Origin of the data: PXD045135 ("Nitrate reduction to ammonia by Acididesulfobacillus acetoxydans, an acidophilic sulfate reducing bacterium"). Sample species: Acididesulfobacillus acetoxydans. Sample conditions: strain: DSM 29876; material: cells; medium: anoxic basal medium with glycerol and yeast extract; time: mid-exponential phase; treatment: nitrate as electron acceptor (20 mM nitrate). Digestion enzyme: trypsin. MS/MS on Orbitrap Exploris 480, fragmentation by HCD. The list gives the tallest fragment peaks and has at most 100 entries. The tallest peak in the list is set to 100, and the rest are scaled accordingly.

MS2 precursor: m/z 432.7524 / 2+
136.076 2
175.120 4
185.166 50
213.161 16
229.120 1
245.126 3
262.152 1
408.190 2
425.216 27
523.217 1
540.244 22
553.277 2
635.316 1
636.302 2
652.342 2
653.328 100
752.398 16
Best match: VLVGFSSR
Posterior probability: 0.99
Chemical formula: C39H65N11O11
Matched intensity: 31%
Bond coverage: 4 of 7
Protein match: Uncharacterized protein (DEACI_0611, A0A8S0XB36)
Order not shown by the fragments: V1-L2, G4-S6
Fragment assignments:
175.120,y1
185.166,a2
213.161,b2
245.126,y2-NH3
262.152,y2
553.277,y5
635.316,y6-NH3
652.342,y6
Probable co-eluting peptide: LVLDYSR (2+, m/z 433.24): y3 425.216, y4 540.244, y5 653.328, y6 752.398